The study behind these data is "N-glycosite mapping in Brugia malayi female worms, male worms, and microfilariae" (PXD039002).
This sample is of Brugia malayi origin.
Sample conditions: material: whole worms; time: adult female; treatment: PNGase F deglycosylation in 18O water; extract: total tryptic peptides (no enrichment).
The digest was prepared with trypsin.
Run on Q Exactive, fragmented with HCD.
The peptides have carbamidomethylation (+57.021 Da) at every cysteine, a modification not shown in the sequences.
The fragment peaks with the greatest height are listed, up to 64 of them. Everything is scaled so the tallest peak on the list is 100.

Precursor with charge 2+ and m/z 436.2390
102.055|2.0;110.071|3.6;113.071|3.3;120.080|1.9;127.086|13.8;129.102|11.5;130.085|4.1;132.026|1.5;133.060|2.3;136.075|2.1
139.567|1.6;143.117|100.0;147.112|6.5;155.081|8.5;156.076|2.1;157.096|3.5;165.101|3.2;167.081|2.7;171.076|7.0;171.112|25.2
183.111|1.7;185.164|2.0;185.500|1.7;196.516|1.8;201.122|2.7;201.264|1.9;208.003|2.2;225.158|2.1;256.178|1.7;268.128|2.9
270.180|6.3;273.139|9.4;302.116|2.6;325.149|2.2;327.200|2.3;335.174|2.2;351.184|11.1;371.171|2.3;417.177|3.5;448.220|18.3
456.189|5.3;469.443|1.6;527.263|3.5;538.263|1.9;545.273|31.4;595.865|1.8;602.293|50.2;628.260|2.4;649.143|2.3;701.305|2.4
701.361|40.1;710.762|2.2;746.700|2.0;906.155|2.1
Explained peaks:
  147.112 y(1) +K
  448.220 y(4) +PGM(+15.99)
  545.273 y(5) +P
  273.139 y(5)^2
  602.293 y(6) +G
  701.361 y(7) +V
  351.184 y(7)^2
  171.112 b(2) +GI
  270.180 b(3) +V
  327.200 b(4) +G
  129.102 y(1)-H2O
  130.085 y(1)-NH3
  143.117 a(2)
  127.086 int GP-CO
  155.081 int GP
  157.096 int VG
  302.116 int PGM(+15.99)
First choice: GIVGPPGM(+15.99)K
Confidence: 0.60
Runners-up: GIVGPP(+15.99)GMK (prob. 0.40)
The site of the modification is ambiguous.
Precursor neutral mass: 870.463 Da